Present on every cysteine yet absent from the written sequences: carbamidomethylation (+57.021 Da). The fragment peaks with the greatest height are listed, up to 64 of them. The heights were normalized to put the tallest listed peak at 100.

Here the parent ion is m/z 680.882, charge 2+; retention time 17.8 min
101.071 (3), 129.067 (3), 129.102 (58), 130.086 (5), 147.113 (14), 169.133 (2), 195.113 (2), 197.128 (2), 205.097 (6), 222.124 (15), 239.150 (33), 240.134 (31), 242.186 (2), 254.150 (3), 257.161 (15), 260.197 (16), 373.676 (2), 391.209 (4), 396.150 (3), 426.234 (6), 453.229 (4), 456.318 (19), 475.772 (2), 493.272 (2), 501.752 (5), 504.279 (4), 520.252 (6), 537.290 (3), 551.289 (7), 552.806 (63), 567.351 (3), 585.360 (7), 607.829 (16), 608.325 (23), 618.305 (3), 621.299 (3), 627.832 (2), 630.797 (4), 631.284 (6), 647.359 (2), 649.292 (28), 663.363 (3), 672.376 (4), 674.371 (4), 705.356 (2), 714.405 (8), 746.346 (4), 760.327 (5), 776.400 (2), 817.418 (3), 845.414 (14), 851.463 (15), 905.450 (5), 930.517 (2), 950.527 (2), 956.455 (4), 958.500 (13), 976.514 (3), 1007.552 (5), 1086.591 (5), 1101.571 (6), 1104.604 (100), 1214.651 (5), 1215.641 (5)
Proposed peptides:
* KQPGVHEEPVLK (0.99)
Modifications: none
Elemental formula: C61H101N17O18
Theoretical neutral mass: 1359.7510 Da
Explained intensity: 84%
Bond coverage: 10 of 11
Measured neutral mass: 1359.749 Da
Identified fragments: 101.07 is Q immonium, 129.10 is y1-H2O, 130.09 is y1-NH3, 147.11 is y1, 169.13 is int PV-CO, 197.13 is int PV, 239.15 is b2-H2O, 240.13 is b2-NH3, 242.19 is y2-H2O, 254.15 is int PGV, 257.16 is b2, 260.20 is y2, 391.21 is int PGVH, 396.15 is int HEE, 426.23 is y7^2, 453.23 is b8^2, 456.32 is y4, 475.77 is y8^2, 493.27 is b5-NH3, 501.75 is b9^2, 504.28 is y9^2, 520.25 is int PGVHE, 551.29 is b10^2, 552.81 is y10^2, 567.35 is y5-H2O, 585.36 is y5, 607.83 is b11^2, 608.33 is y11-NH3^2, 647.36 is b6, 649.29 is int PGVHEE, 672.38 is precursor-NH3^2, 714.41 is y6, 776.40 is b7, 851.46 is y7, 905.45 is b8, 950.53 is y8, 1007.55 is y9, 1086.59 is y10-H2O, 1101.57 is b10, 1104.60 is y10, 1214.65 is b11, 1215.64 is y11-NH3

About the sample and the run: The experiment used HCD for fragmentation. Source: synthetic peptides.